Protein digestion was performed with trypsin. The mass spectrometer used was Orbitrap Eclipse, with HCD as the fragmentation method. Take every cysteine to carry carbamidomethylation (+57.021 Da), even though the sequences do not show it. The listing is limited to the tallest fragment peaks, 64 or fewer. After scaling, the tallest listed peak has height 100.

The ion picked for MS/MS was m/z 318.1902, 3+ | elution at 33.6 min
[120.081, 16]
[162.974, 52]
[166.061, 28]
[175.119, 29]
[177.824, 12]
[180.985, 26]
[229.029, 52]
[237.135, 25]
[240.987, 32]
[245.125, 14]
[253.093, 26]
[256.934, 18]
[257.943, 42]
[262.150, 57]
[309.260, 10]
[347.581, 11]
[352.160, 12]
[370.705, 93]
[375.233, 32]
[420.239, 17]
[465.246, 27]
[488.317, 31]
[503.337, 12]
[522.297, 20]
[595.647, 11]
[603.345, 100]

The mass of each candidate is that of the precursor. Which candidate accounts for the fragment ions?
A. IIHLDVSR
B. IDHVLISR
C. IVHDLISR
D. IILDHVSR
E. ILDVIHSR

IVHDLISR, labeled C. Matched b and y ion counts: 3 for A, 6 for B, 8 for C, 3 for D and 3 for E.

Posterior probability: 0.99
Fragment annotation: y1 (175.119) | internal VH (237.135) | y2-NH3 (245.125) | internal HD (253.093) | y2 (262.150) | internal VHD (352.160) | y6++ (370.705) | y3 (375.233) | y7++ (420.239) | b4 (465.246) | y4 (488.317) | y5 (603.345)